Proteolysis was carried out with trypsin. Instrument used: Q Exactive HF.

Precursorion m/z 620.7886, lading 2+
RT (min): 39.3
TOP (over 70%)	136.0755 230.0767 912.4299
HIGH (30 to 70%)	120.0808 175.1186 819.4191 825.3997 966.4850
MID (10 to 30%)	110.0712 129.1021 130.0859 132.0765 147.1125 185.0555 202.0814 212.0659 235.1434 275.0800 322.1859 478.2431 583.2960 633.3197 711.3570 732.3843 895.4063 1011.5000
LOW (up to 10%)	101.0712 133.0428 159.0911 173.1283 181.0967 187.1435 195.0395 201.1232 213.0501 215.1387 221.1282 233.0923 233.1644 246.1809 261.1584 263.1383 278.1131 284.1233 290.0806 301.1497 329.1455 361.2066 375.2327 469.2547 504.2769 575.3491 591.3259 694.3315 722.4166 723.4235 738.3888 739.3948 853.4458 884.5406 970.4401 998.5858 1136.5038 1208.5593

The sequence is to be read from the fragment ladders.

The neutral mass is 1239.563 Da for the 2+ precursor at m/z 620.7886.

y series, C-terminal residue first, counted from water plus a proton (19.018):
y1 175.1186: +156.1008 = R
y2 322.1859: +147.0673 = F
y3 469.2547: +147.0688 = F
y4 583.2960: +114.0413 = N
y5 711.3570: +128.0610 = Q
y6 825.3997: +114.0427 = N
y7 912.4299: +87.0302 = S
y8 1011.5000: +99.0701 = V
Beyond the last y ion, up to the whole peptide (MH+): 229.07 = maybe D + N; order not shown

b series | from N-terminus | start H+ (1.007):
b2 230.0767: +229.0694 = maybe D + N; order not shown
b3 329.1455: +99.0688 = V

What the steps support is <gap 229.0694>VSNQNFFR; they leave the rest open.

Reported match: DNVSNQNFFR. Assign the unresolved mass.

The gap of 229.0694 is DN, calculated 229.070.
Calculated mass 1239.563 Da; observed 1239.563 Da.

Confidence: 99%
What each peak is: 101.0712 [immonium Q], 120.0808 [immonium F], 175.1186 [y1+], 202.0814 [a2+], 212.0659 [b2-H2O+], 213.0501 [b2-NH3+], 230.0767 [b2+], 301.1497 [a3+], 322.1859 [y2+], 329.1455 [b3+], 469.2547 [y3+], 583.2960 [y4+], 694.3315 [y5-NH3+], 711.3570 [y5+], 825.3997 [y6+], 895.4063 [y7-NH3+], 912.4299 [y7+], 1011.5000 [y8+]